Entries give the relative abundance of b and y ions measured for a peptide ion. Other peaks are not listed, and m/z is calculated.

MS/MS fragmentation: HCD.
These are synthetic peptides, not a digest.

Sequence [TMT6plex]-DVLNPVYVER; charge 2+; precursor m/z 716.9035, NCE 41
175.12 | 56 y1
304.16 | 7 y2
345.20 | 70 b1
403.23 | 6 y3
444.27 | 43 b2
557.35 | 34 b3
566.29 | 9 y4
665.36 | 2 y5
671.39 | 100 b4
762.41 | 21 y6
768.45 | 10 b5
867.51 | 12 b6
876.46 | 9 y7
989.54 | 9 y8
1030.58 | 3 b7
1088.61 | 21 y9

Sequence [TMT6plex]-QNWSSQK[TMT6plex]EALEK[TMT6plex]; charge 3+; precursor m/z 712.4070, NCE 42
358.23 | 79 b1
376.28 | 100 y1
472.27 | 68 b2
505.32 | 45 y2
588.37 | 8 y6++
618.40 | 37 y3
652.40 | 9 y7++
658.35 | 44 b3
659.37 | 31 b7++
689.44 | 56 y4
695.92 | 13 y8++
723.89 | 41 b8++
739.43 | 19 y9++
745.38 | 36 b4
759.41 | 20 b9++
815.95 | 8 b10++
818.48 | 29 y5
880.47 | 18 b11++
889.50 | 25 y11++
960.47 | 20 b6
1175.74 | 7 y6
1390.83 | 7 y8

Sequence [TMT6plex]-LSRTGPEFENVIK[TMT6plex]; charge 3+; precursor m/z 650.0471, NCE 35
293.70 | 7 b3++
343.25 | 11 b1
344.22 | 2 b4++
372.73 | 5 b5++
376.28 | 100 y1
421.26 | 4 b6++
485.78 | 51 b7++
489.36 | 95 y2
586.39 | 4 b3
588.43 | 25 y3
623.84 | 44 b9++
631.35 | 7 y9++
680.86 | 78 b10++
702.47 | 38 y4
730.39 | 45 b11++
786.93 | 27 b12++
803.44 | 13 y12++
831.51 | 15 y5
970.55 | 13 b7
978.58 | 20 y6
1117.62 | 4 b8
1204.68 | 4 y8
1246.66 | 9 b9
1261.70 | 5 y9
1360.71 | 9 b10
1362.75 | 7 y10
1459.77 | 4 b11
1572.86 | 4 b12

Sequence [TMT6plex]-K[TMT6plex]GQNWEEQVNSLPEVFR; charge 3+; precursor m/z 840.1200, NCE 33
175.12 | 20 y1
294.22 | 3 b1++
322.19 | 7 y2
322.73 | 2 b2++
324.18 | 4 y5++
386.76 | 10 b3++
421.26 | 17 y3
443.78 | 31 b4++
536.82 | 27 b5++
550.30 | 3 y4
587.43 | 4 b1
601.34 | 68 b6++
644.45 | 1 b2
647.35 | 56 y5
665.86 | 68 b7++
729.89 | 100 b8++
760.44 | 12 y6
772.51 | 4 b3
779.42 | 34 b9++
836.45 | 25 b10++
847.47 | 22 y7
879.96 | 18 b11++
886.55 | 8 b4
936.50 | 10 b12++
961.51 | 48 y8
1049.55 | 3 b14++
1060.58 | 24 y9
1072.63 | 3 b5
1099.09 | 1 b15++
1172.62 | 8 b16++
1188.64 | 12 y10
1201.67 | 5 b6
1317.68 | 13 y11
1330.72 | 4 b7
1446.72 | 6 y12
1458.77 | 2 b8

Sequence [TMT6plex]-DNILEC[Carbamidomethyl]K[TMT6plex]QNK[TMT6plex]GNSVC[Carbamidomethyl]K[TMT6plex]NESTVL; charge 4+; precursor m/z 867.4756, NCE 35
132.10 | 11 y1
231.17 | 33 y2
345.20 | 100 b1
459.24 | 72 b2
572.32 | 63 b3
644.37 | 21 b10+++
663.38 | 10 b11+++
666.37 | 22 b7++
685.41 | 41 b4
701.39 | 31 b12+++
730.40 | 52 b8++
763.43 | 49 b14+++
787.42 | 25 b9++
814.45 | 52 b5
816.77 | 10 b15+++
885.15 | 7 y17+++
947.53 | 10 y13++
965.86 | 9 y19+++
1003.55 | 12 y20+++
1004.55 | 12 y14++
1045.89 | 6 b19+++
1051.59 | 26 b12++
1068.58 | 9 y15++
1079.58 | 11 b20+++
1144.64 | 7 b14++
1179.62 | 21 y8
1365.72 | 7 y10
1536.79 | 7 y12

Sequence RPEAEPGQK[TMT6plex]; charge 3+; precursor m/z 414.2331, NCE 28
252.67 | 4 y2++
254.16 | 9 b2
292.15 | 3 b5++
329.71 | 64 y4++
340.67 | 3 b6++
369.18 | 3 b7++
376.28 | 57 y1
383.20 | 8 b3
433.21 | 4 b8++
454.24 | 19 b4
504.33 | 27 y2
561.36 | 30 y3
583.28 | 100 b5
658.41 | 8 y4
737.36 | 12 b7